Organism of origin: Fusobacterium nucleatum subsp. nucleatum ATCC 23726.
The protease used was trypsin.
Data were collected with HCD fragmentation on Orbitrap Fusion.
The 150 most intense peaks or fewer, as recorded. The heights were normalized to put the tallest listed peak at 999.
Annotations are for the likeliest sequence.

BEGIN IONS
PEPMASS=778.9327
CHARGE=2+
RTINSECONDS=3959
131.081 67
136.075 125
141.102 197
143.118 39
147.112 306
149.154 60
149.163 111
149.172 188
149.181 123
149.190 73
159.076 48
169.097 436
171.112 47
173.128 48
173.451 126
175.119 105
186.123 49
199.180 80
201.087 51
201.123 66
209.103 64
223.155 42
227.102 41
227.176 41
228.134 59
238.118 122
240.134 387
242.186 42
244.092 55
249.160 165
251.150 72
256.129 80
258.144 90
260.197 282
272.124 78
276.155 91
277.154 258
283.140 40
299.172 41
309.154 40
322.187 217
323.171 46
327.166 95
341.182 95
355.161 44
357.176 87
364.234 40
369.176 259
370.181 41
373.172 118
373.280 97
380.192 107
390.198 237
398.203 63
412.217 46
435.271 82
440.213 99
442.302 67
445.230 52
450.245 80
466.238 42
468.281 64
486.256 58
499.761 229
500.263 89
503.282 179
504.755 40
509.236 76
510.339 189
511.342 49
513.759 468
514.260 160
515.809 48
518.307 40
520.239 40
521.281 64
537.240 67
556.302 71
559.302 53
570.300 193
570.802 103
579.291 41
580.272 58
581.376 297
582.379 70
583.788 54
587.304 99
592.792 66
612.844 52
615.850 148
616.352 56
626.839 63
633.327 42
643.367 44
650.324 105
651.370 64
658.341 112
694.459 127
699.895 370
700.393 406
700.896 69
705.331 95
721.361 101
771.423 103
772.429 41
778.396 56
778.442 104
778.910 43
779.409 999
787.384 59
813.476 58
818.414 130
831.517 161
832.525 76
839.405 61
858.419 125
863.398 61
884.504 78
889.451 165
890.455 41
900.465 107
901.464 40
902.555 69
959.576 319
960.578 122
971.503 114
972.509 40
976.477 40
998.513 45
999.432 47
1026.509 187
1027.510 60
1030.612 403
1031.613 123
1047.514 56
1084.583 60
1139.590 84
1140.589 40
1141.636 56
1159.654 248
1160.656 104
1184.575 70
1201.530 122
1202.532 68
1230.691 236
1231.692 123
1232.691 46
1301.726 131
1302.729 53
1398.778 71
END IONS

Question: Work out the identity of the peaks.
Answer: 147.112 = y1, 260.197 = y2, 373.280 = y3, 510.339 = y4, 581.376 = y5, 694.459 = y6, 831.517 = y7, 902.555 = y8, 959.576 = y9, 1030.612 = y10, 515.809 = y10(2+), 1159.654 = y11, 1230.691 = y12, 615.850 = y12(2+), 1301.726 = y13, 651.370 = y13(2+), 1398.778 = y14, 699.895 = y14(2+), 159.076 = b2, 256.129 = b3, 327.166 = b4, 398.203 = b5, 863.398 = b10, 976.477 = b11, 1047.514 = b12, 1184.575 = b13, 592.792 = b13(2+), 242.186 = y2-H2O, 1141.636 = y11-H2O, 238.118 = b3-H2O, 309.154 = b4-H2O, 380.192 = b5-H2O, 509.236 = b6-H2O, 580.272 = b7-H2O, 583.788 = b13-H2O(2+), 131.081 = a2, 228.134 = a3, 299.172 = a4, 240.134 = int(PAA), 272.124 = int(AAE), 322.187 = int(AHI), 341.182 = int(TPAA), 364.234 = int(HII), 369.176 = int(PAAE), 435.271 = int(IAHI), 440.213 = int(PAAEA), 370.181 = int(PAAE) isotope, 511.342 = y4 isotope, 582.379 = y5 isotope, 616.352 = y12(2+) isotope, 700.393 = y14(2+) isotope, 700.896 = y14(2+) 2nd isotope, 832.525 = y7 isotope, 960.578 = y9 isotope, 1031.613 = y10 isotope, 1160.656 = y11 isotope, 1231.692 = y12 isotope, 1232.691 = y12 2nd isotope, 1302.729 = y13 isotope

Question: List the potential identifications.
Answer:
1) GTPAAEAGAHIAHIIK - firm, 99%

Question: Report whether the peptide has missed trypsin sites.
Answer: None.

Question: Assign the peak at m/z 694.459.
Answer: The peak at m/z 694.459 is y6: the last 6 residues (IAHIIK), charge 1+.

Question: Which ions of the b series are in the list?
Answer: b2, b3, b4, b5, b10, b11, b12 and b13.

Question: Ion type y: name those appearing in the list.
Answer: y1, y2, y3, y4, y5, y6, y7, y8, y9, y10, y11, y12, y13 and y14.